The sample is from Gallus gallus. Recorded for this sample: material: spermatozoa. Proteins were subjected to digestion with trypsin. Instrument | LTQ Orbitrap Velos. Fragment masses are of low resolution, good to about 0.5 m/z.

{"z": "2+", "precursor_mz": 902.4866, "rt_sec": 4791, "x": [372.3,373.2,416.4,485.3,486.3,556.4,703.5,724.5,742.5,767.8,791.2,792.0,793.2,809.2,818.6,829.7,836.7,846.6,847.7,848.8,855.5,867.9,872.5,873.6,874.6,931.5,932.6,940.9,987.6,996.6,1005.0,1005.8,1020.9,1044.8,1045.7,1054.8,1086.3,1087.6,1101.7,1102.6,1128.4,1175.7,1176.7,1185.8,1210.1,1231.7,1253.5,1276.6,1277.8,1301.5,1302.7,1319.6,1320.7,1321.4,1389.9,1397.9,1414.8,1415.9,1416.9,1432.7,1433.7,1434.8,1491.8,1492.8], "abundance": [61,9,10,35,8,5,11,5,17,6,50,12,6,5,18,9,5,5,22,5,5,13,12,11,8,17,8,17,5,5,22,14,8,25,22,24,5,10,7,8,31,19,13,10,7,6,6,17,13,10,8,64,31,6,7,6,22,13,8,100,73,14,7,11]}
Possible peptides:
* AAVAGGTTMIIDFAIPQK | 0.99
Calculated monoisotopic mass: 1802.9601 Da
Error: -0.8 ppm
Share of listed intensity explained: 56%
Cleavages seen: 11 of 17
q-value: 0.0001
Interpreted peaks:
372.3	y3
373.2	y3 iso1
485.3	y4
486.3	y4 iso1
556.4	y5
703.5	y6
818.6	y7
855.5	b10-H2O
931.5	y8
932.6	y8 iso1
1044.8	y9
1101.7	b12
1175.7	y10
1176.7	y10 iso1
1276.6	y11
1277.8	y11 iso1
1319.6	b14
1320.7	b14 iso1
1414.8	b15-H2O
1415.9	b15-H2O iso1
1432.7	b15
1433.7	b15 iso1
1434.8	y13
1491.8	y14